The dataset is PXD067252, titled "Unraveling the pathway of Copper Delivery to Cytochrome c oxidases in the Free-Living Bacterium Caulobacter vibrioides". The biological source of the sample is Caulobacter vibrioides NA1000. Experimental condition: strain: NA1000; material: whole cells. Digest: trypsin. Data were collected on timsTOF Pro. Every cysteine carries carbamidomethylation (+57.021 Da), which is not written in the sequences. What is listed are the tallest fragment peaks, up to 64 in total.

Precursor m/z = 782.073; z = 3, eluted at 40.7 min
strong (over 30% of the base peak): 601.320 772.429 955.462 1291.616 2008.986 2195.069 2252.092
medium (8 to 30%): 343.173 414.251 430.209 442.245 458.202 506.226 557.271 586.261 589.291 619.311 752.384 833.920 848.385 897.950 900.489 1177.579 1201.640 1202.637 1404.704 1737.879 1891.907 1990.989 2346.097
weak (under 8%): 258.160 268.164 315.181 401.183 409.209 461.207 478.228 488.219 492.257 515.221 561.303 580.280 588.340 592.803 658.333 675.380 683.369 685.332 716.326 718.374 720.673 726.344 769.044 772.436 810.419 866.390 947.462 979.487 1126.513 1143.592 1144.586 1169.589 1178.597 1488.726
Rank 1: GPITTAAAGAQGFPGFQPSNVLSR
Assignment confidence: high
Other candidates: n/a
PTMs: none | Formula: C104H162N30O32 | Bond coverage: 7 of 23 | From protein: TonB-dependent outer membrane receptor (CCNA_01738, A0A0H3C848) | Species: Caulobacter vibrioides | Precursor neutral mass: 2343.197 Da | Stretches of unproven order: G1-I3, T4-A8, G9-F13, P14-F16, N20-R24
Annotated peaks:
* 268.164 = b3
* 588.340 = y5
* 592.803 = y11-NH3^2
* 601.320 = y11^2
* 675.380 = y6
* 683.369 = b8
* 772.429 = y7
* 900.489 = y8
* 979.487 = b12-NH3
* 1143.592 = b13
* 1144.586 = b13+i
* 1201.640 = y11